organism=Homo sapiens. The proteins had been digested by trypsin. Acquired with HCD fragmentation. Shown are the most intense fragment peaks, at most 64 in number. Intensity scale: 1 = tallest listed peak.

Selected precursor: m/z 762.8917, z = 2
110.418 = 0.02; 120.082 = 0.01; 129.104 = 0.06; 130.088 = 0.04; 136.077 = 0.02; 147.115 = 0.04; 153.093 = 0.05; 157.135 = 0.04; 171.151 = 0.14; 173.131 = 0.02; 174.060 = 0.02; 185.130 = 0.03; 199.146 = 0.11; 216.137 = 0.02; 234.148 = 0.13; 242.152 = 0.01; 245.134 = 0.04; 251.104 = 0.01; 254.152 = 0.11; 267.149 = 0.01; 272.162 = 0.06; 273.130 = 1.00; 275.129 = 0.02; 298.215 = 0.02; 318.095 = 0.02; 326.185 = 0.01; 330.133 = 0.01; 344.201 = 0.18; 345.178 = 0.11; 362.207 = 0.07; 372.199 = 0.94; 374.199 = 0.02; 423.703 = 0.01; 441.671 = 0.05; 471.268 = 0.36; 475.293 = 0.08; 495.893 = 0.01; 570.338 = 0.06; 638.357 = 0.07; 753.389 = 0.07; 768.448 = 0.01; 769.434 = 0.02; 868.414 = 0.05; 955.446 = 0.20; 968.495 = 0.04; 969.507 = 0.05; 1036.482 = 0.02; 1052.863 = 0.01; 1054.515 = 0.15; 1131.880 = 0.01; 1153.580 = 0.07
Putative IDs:
1. [Acetyl]-MVVVVSDDYLQSK (confidence 99%)
Formula: C67H109N15O23S
Mass error: +9.6 ppm
Intensity explained: 86%
Protein: Myeloid differentiation primary response protein MyD88 (MYD88, Q99836)
Measured neutral mass: 1523.769 Da
Residues whose order the peaks leave open: none
Annotated peaks: b2 at 273.130, b3 at 372.199, b4 at 471.268, y8 at 955.446, a3 at 344.201, y9 at 1054.515, int. VV-CO at 171.151, y2 at 234.148, y3-NH3 at 345.178, int. VV at 199.146, y4 at 475.293, y5 at 638.357, y3 at 362.207, y10 at 1153.580, y6 at 753.389, b5 at 570.338, y1-H2O at 129.104, y7 at 868.414, a2 at 245.134, y1 at 147.115, y1-NH3 at 130.088, y2-H2O at 216.137, imm(Y) at 136.077, int. VVV at 298.215, int. SDD at 318.095, b1 at 174.060, int. LQ at 242.152